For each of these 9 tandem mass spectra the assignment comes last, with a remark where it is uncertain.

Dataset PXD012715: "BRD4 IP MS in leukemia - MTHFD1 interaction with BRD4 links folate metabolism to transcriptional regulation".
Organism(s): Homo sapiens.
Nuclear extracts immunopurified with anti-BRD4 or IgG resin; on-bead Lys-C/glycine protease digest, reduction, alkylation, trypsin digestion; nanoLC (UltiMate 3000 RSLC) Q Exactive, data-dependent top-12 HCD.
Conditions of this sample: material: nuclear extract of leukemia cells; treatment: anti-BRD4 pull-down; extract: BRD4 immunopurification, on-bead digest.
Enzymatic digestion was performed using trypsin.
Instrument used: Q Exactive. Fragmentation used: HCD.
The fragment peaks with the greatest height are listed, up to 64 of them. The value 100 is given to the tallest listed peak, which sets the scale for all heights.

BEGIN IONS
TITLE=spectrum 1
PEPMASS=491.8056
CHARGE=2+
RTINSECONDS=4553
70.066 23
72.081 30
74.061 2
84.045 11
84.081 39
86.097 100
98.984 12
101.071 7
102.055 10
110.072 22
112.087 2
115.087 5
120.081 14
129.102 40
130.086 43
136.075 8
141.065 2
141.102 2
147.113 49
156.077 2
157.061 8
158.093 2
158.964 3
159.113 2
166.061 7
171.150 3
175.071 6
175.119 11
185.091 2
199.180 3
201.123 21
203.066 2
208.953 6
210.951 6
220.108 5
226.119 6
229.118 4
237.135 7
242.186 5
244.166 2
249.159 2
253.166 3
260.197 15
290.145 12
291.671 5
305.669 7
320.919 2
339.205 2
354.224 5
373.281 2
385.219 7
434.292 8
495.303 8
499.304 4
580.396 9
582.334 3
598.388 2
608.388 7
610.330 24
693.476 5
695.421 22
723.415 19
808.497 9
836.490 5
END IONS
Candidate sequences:
  DIRPQLLK (confidence 0.99)
Fragment ions:
P immonium 70.066
Q-17 immonium 84.045
K-17 immonium 84.081
L/I immonium 86.097
Q immonium 101.071
R-17 immonium 112.087
y1-18 129.102
y1-17 130.086
y1 147.113
a2 201.123
internal PQ 226.119
b2 229.118
y2-18 242.186
y2 260.197
b5^2 305.669
internal PQL 339.205
y3 373.281
b3 385.219
y7^2 434.292
internal IRPQ 495.303
a5 582.334
y5 598.388
b5 610.330
a6 695.421
b6 723.415
b7 836.490

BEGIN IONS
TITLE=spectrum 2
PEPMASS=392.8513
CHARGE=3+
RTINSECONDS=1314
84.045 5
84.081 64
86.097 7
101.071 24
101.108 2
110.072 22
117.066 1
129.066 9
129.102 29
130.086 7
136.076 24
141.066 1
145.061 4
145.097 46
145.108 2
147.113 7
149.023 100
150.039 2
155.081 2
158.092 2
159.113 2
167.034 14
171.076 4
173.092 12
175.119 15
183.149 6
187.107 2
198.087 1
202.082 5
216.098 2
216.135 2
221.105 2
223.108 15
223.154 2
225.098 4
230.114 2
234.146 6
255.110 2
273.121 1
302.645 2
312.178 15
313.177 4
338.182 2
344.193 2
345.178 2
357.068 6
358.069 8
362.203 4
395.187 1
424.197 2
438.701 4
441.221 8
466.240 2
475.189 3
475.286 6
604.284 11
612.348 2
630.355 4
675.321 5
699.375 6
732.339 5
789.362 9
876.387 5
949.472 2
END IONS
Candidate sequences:
  TAGASGGAYEHR (confidence 0.99)
Fragment ions:
E-18 immonium 84.045
H immonium 110.072
Y immonium 136.076
a2 145.097
b2-18 155.081
y1-17 158.092
b2 173.092
y1 175.119
internal GAS-18 198.087
internal SGG 202.082
internal GAS 216.098
b3 230.114
internal GASG 273.121
y4^2 302.645
y2 312.178
y7^2 395.187
y3-17 424.197
y8^2 438.701
y3 441.221
y4 604.284
y5 675.321
y6 732.339
y7 789.362
y8 876.387

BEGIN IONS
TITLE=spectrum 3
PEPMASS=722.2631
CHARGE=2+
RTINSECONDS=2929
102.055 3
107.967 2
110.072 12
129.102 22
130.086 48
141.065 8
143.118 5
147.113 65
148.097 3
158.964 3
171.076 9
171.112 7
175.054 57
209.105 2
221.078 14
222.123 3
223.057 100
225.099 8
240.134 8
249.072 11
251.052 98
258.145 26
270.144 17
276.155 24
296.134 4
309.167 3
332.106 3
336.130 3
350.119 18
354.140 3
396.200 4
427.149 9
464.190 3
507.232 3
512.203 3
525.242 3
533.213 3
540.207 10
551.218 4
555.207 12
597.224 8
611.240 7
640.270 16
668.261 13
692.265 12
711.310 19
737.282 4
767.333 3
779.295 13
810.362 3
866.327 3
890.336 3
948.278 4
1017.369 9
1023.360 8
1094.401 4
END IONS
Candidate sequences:
  TC(+45.99)VADESHAGC(+47.98)EK (confidence 0.90)
Fragment ions:
E immonium 102.055
H immonium 110.072
y1-18 129.102
y1-17 130.086
internal VA-28 143.118
y1 147.113
internal VA 171.112
internal C(+45.99)V-28 221.078
a2 223.057
internal SH 225.099
internal C(+45.99)V 249.072
b2 251.052
y2-18 258.145
y2 276.155
internal SHA 296.134
b3-18 332.106
internal ESH-18 336.130
b3 350.119
internal ESH 354.140
y3 427.149
y5 555.207
y6 692.265
y7 779.295
y8-18 890.336
b10 1017.369
y9 1023.360
y10 1094.401

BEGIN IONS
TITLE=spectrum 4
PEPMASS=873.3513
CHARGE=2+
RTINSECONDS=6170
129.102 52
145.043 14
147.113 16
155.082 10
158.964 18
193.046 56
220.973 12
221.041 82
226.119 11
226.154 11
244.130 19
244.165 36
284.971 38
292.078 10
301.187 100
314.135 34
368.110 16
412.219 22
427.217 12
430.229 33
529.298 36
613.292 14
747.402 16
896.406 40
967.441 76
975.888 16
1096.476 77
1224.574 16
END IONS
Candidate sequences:
  C(+45.99)AADDKEAC(+45.99)FAVEGPK (confidence 0.99)
Fragment ions:
y1-18 129.102
y1 147.113
internal GP 155.082
a2 193.046
b2 221.041
y2-18 226.154
internal DK 244.130
y2 244.165
b3 292.078
y3 301.187
internal AC(+45.99)F 368.110
y4-18 412.219
y4 430.229
y5 529.298
y7 747.402
y8 896.406
y9 967.441
y10 1096.476
y11 1224.574

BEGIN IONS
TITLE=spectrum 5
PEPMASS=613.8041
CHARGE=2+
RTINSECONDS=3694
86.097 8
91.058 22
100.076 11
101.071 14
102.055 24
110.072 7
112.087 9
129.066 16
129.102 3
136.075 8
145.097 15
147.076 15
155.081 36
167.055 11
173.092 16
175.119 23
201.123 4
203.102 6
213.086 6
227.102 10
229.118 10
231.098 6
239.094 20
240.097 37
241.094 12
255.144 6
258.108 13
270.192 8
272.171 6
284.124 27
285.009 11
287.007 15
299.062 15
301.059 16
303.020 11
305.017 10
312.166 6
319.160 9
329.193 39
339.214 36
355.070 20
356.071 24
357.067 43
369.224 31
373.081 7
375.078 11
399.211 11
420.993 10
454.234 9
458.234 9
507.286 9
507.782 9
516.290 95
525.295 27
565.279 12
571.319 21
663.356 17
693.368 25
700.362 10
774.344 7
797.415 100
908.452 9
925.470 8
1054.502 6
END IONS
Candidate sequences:
  ATEQPELEGPR (confidence 0.99)
Fragment ions:
L/I immonium 86.097
Q immonium 101.071
E immonium 102.055
R-17 immonium 112.087
a2 145.097
b2-18 155.081
b2 173.092
y1 175.119
y2-17 255.144
y2 272.171
b3-18 284.124
y3-17 312.166
y3 329.193
y7^2 399.211
y8-18^2 454.234
y4 458.234
y5 571.319
y6 700.362
y7 797.415
y8-17 908.452
y8 925.470

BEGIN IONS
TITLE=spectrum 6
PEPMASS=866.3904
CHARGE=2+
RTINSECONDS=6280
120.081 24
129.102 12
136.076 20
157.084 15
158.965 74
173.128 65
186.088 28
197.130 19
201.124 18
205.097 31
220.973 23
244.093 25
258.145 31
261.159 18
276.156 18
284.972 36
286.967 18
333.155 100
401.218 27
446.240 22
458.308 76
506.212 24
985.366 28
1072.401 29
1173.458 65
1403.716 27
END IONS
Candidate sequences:
  FGQLLTSSNYDDDEK (confidence 0.99)
Fragment ions:
F immonium 120.081
y1-18 129.102
Y immonium 136.076
internal GQ 186.088
b2 205.097
y2-18 258.145
y2 276.156
b3 333.155
b4 446.240
y4 506.212
y8 985.366
y9 1072.401
y10 1173.458

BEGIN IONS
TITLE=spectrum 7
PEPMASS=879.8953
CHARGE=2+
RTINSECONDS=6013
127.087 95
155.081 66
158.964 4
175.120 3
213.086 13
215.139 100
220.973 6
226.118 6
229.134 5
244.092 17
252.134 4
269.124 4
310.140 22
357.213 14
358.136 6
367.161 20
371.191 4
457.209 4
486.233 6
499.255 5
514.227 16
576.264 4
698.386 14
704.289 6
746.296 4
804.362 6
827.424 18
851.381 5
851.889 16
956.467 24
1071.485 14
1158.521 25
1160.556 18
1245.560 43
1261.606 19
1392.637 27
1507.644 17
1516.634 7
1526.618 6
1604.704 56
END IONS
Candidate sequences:
  GPPDFSSDEEREPTPV (confidence 0.99)
Fragment ions:
a2 127.087
b2 155.081
internal PD 213.086
y2 215.139
b3 252.134
internal PPD 310.140
b4 367.161
internal PPDF 457.209
a5 486.233
b5 514.227
y6 698.386
y7 827.424
y15^2 851.381
y8 956.467
y9 1071.485
y10 1158.521
y11 1245.560
y12 1392.637
y13 1507.644
b14-18 1526.618
y14 1604.704

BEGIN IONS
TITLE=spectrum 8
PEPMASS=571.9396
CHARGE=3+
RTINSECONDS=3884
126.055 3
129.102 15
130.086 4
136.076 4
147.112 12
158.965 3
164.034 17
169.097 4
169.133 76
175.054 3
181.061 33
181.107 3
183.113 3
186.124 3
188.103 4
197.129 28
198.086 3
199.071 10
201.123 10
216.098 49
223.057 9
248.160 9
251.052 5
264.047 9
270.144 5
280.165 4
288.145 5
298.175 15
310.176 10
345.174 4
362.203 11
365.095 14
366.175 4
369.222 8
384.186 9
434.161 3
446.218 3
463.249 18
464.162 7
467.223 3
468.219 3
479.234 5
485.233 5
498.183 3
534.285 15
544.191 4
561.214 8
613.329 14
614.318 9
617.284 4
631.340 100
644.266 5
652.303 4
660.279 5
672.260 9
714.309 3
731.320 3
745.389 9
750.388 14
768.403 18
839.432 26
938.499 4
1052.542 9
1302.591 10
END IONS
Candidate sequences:
  SQPVTC(+45.99)NVAHPATNTK (confidence 0.99)
Fragment ions:
y1-18 129.102
y1-17 130.086
y1 147.112
internal PA 169.097
internal PV-28 169.133
internal VT-18 183.113
a2 188.103
internal PV 197.129
b2-18 198.086
b2-17 199.071
internal VT 201.123
b2 216.098
internal TC(+45.99)-28 223.057
y2 248.160
internal TC(+45.99) 251.052
internal C(+45.99)N 264.047
internal PAT 270.144
internal PVT-18 280.165
internal PVT 298.175
y3-17 345.174
y3 362.203
internal TC(+45.99)N 365.095
internal PATN 384.186
y4-17 446.218
y4 463.249
internal VTC(+45.99)N 464.162
internal PATNT 485.233
y5 534.285
internal PVTC(+45.99)N 561.214
y6-18 613.329
y6-17 614.318
b12-18^2 617.284
y6 631.340
internal PVTC(+45.99)NV 660.279
y7-18 750.388
y7 768.403
y8 839.432
y9 938.499
y10 1052.542
y12 1302.591

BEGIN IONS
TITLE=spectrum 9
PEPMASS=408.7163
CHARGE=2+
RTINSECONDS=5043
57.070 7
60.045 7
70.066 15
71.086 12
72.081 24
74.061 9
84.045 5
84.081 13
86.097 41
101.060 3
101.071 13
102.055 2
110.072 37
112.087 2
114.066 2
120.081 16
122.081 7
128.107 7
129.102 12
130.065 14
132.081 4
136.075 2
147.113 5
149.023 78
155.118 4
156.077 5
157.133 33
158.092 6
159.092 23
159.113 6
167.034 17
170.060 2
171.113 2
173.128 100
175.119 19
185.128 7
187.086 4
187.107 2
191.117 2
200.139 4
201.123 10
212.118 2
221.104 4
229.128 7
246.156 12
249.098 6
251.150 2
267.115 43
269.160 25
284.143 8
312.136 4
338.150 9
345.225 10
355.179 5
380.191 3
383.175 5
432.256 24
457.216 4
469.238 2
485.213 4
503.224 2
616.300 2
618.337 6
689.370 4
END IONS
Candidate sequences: unknown